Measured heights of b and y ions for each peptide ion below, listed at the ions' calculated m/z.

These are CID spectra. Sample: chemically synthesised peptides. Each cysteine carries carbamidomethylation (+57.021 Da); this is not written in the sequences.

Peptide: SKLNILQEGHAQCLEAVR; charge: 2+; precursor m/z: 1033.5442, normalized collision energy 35
329.218 30 b3+
345.224 100 y3+
443.261 50 b4+
474.267 100 y4+
492.280 20 b9++
556.345 170 b5+
570.783 20 y10++
587.351 80 y5+
596.328 50 b11++
635.304 20 y11++
660.357 20 b12++
669.429 170 b6+
699.333 50 y12++
740.372 30 b13++
747.382 280 y6+
755.875 70 y13++
796.914 30 b14++
797.488 140 b7+
812.417 40 y14++
861.436 110 b15++
869.439 370 y15++
875.440 360 y7+
896.954 30 b16++
925.981 180 y16++
926.531 609 b8+
946.477 589 y8+
983.552 130 b9+
990.028 290 y17++
1083.536 320 y9+
1120.611 250 b10+
1140.558 999 y10+
1191.648 220 b11+
1269.600 500 y11+
1319.707 160 b12+
1397.659 490 y12+
1510.743 430 y13+
1592.821 60 b14+
1623.827 90 y14+
1721.864 110 b15+
1737.870 50 y15+
1792.901 30 b16+
1891.969 100 b17+

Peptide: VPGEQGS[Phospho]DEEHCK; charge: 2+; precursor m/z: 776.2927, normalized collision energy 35
307.143 80 y2+
383.193 40 b4+
444.202 110 y3+
511.251 60 b5+
568.273 30 b6+
573.245 120 y4+
585.200 30 y9++
623.225 30 b11++
649.721 20 y10++
678.232 999 y11++
702.288 190 y5+
703.240 220 b12++
726.758 400 y12++
735.271 70 b7+
817.315 60 y6+
850.298 70 b8+
979.340 50 b9+
984.313 20 y7+
1041.334 20 y8+
1108.383 20 b10+
1245.442 70 b11+
1355.457 20 y11+

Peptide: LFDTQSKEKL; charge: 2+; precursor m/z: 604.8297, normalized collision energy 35
260.197 140 y2+
261.160 220 b2+
376.187 250 b3+
389.239 80 y3+
410.714 30 b7++
417.240 100 y7++
474.753 390 y8++
477.234 90 b4+
517.334 110 y4+
539.282 639 b9++
548.288 999 y9++
692.325 60 b6+
732.425 110 y6+
820.420 80 b7+
833.473 300 y7+
948.500 649 y8+
949.463 619 b8+
1077.557 40 b9+
1095.568 40 y9+